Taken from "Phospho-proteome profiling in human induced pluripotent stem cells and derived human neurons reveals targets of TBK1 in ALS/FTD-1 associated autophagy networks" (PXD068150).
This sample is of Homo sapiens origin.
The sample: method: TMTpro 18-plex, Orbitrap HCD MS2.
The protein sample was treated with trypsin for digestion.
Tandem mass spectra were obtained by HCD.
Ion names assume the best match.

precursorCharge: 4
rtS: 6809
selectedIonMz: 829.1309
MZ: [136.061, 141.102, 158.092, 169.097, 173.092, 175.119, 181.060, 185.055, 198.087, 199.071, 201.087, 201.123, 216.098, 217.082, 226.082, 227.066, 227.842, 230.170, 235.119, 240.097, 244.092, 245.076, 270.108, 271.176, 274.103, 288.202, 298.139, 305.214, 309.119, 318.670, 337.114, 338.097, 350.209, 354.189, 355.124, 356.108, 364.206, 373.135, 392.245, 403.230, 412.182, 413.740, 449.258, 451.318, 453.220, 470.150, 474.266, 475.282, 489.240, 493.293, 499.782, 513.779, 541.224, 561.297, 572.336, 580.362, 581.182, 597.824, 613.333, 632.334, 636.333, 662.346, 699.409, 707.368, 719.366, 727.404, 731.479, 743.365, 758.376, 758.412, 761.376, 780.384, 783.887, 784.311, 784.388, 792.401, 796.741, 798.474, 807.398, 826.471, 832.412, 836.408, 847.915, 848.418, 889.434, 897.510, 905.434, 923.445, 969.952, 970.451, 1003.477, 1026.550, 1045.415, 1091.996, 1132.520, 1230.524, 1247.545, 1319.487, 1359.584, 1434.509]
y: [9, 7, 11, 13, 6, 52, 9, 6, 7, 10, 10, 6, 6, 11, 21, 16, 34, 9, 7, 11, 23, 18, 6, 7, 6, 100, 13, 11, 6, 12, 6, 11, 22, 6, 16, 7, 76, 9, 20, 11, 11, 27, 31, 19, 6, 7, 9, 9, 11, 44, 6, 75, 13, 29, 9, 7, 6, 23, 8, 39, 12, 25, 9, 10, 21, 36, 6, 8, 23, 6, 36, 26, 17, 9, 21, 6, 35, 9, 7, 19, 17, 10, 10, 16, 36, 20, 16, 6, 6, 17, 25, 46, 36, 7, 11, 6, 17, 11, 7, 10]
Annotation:
175.12 y1+ +R
288.20 y2+ +L
403.23 y3+ +D
474.27 y4+ +A
561.30 y5+ +S
632.33 y6+ +A
761.38 y7+ +E
832.41 y8+ +A
889.43 y9+ +G
1003.48 y10+ +N
1132.52 y11+ +E
1247.55 y12+ +D
392.25 b1+ +(+304.21)-S
493.29 b2+ +T
727.40 b4+ +PH
364.21 b4++
826.47 b5+ +V
413.74 b5++
897.51 b6+ +A
449.26 b6++
1026.55 b7+ +E
513.78 b7++
597.82 b9++ +PA
662.35 b10++ +E
719.37 b11++ +N
783.89 b12++ +E
847.92 b13++ +Q
905.43 b14++ +D
969.95 b15++ +E
158.09 y1-NH3+
271.18 y2-NH3+
743.37 y7-H2O+
1230.52 y12-NH3+
475.28 b2-H2O+
572.34 b3-H2O+
699.41 a4+
798.47 a5+
141.10 int(PA-CO)
169.10 int(PA)
173.09 int(AE-CO)
201.09 int(AE)
216.10 int(EN-CO)
217.08 int(DE-CO)
226.08 int(EN-H2O)
227.07 int(DE-H2O)
235.12 int(PH)
244.09 int(EN)
245.08 int(DE)
274.10 int(SAD)
298.14 int(AEP)
355.12 int(ENE-H2O)
373.14 int(ENE)
412.18 int(PAEN)
541.22 int(PAENE)
305.21 whole tag
784.39 b12++ 13C
848.42 b13++ 13C
Interpretation: (+304.21)-STPHVAEPAENEQDEQDENGAEASADLR 0.99
Modified residues: a TMTpro tag on the N-terminus
Calculated mass: 3312.4939 Da
Mass error: +0.2 ppm
From protein: Moesin (MSN, P26038)
Residues: 468-495
Species: Homo sapiens
Measured neutral mass: 3312.494 Da
Peptide ends: one end was not made by the enzyme